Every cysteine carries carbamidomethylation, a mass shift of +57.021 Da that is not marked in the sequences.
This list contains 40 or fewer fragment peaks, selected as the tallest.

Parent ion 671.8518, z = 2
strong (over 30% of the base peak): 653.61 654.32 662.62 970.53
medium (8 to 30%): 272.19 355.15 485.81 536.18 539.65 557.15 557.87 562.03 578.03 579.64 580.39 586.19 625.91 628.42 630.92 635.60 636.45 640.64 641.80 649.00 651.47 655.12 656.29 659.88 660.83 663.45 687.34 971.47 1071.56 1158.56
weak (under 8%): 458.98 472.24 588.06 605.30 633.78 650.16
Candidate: ALSTPSVSQAEPR (99%)
Chemical formula: C56H95N17O21
Calculated mass: 1341.6888 Da
Error: +0.2 ppm
Bonds covered: 6 of 12
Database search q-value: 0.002
From protein: Beta-gamma crystallin domain containing 3 (Crybg3, A0A338P6N4)
Residues: 823-835
Taxon: Mus musculus
Measured neutral mass: 1341.689 Da
Order taken from the database: A1-L2, P5-S6, S8-Q9, A10-R13
Peak labels:
ion	m/z
y4	472.24
y6	687.34
y9	970.53
y9++	485.81
y10++	536.18
y11	1158.56
b6	557.15
b7	656.29
b4-H2O	355.15
y2 or b3	272.19
y10 or b11	1071.56
precursor-H2O++	662.62
y9 iso1	971.47

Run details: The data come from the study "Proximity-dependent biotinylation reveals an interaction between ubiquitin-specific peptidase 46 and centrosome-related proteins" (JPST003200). The specimen is from Mus musculus. Conditions of this sample: strain: Neuro2a; material: cells; treatment: biotin; extract: streptavidin pull-down, SDS-PAGE gel slice, in-gel trypsin digest; method: nanoLC C18, LTQ-Orbitrap Velos Pro, data-dependent CID. Proteins were cut into peptides with trypsin. MS2 resolution: low (0.5 m/z tolerance).